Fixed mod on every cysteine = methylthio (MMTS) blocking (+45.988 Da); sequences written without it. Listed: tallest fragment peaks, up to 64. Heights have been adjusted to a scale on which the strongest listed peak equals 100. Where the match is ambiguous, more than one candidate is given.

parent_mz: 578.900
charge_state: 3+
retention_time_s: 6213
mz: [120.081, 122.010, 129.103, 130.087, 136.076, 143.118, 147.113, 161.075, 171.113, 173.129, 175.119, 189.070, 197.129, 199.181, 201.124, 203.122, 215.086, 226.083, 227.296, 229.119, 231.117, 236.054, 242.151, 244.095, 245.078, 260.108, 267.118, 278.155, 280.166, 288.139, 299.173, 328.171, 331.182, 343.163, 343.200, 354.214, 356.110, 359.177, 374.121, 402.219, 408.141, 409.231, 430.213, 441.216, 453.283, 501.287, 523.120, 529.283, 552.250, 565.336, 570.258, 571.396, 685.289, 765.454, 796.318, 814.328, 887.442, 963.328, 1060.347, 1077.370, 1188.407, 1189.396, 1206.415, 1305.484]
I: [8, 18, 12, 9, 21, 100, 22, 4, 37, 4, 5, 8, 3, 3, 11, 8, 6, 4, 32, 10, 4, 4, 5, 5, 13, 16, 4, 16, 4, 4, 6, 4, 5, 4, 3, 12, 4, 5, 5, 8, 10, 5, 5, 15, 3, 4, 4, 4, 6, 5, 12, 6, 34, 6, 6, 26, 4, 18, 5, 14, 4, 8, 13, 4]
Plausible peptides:
#1 GLAGMVENCEDEYMK	0.99
Formula: C70H111N17O26S4 | Intensity explained: 79% | Backbone bonds with an ion: 13 of 14 | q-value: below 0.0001 | Neutral mass: 1733.678 Da | Order not shown by the fragments: G1-L2
Marked peaks: 129.103 y1-18, 130.087 y1-17, 136.076 Y immonium, 143.118 a2, 147.113 y1, 161.075 int. GM-28, 171.113 b2, 189.070 int. GM, 201.124 int. VE-28, 203.122 int. MV-28, 226.083 int. EN-18, 229.119 int. VE, 231.117 int. MV, 242.151 b3, 244.095 int. EN, 245.078 int. ED, 260.108 int. AGM, 278.155 y2, 288.139 int. GMV, 299.173 b4, 343.163 int. VEN, 356.110 int. EDE-18, 359.177 int. AGMV, 374.121 int. EDE, 402.219 a5, 408.141 int. DEY, 430.213 b5, 441.216 y3, 501.287 a6, 523.120 int. CEDE, 529.283 b6, 552.250 y4-18, 570.258 y4, 685.289 y5, 796.318 y6-18, 814.328 y6, 963.328 y7, 1060.347 y8-17, 1077.370 y8, 1188.407 y9-18, 1189.396 y9-17, 1206.415 y9, 1305.484 y10

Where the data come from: Sample organism: Arabidopsis thaliana. Conditions of this sample: strain: Col-0; material: seedlings, 7-day-old; extract: streptavidin pull-down of biotinylated proteins, on-bead trypsin digest. Protein cleavage by trypsin. The measurements used Orbitrap Exploris 480 as the mass spectrometer and HCD for fragmentation.